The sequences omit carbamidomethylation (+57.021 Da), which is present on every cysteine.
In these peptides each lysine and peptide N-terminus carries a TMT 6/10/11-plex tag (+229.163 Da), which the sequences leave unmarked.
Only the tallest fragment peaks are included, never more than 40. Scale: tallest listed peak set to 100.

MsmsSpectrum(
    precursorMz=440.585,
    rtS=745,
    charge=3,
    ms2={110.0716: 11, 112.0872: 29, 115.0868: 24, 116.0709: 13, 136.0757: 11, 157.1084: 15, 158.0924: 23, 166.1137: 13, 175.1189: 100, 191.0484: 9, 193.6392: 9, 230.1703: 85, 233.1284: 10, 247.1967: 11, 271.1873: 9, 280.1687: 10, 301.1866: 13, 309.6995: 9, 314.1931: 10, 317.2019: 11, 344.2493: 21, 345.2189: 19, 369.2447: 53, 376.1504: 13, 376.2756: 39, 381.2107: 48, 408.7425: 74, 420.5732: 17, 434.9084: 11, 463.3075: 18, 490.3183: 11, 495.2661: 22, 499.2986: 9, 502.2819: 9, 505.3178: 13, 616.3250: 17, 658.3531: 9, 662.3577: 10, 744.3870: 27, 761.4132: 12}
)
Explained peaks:
175.1189 → y1+
166.1137 → y2++
280.1687 → y4++
193.6392 → b1++
761.4132 → b4+
381.2107 → b4++
495.2661 → b6++
157.1084 → y1-H2O+
158.0924 → y1-NH3+
314.1931 → y2-NH3+
744.3870 → b4-NH3+
434.9084 → precursor-NH3+++
376.1504 → internal PYD
112.0872 → imm R-NH3
136.0757 → imm Y
230.1703 → cleaved tag
Assignment: RPYDLDRR 99%
Elemental formula: C54[13C]4H95N18[15N]O16
Monoisotopic mass: 1318.7309 Da
Share of listed intensity explained: 50%
Backbone bonds with an ion: 4 of 7
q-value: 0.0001

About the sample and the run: The sample under study is from Homo sapiens. Recorded for this sample: run type: fraction series; material: cells; fraction: 3. For digestion, trypsin was used. Acquisition details: instrument Q Exactive HF, fragmentation HCD.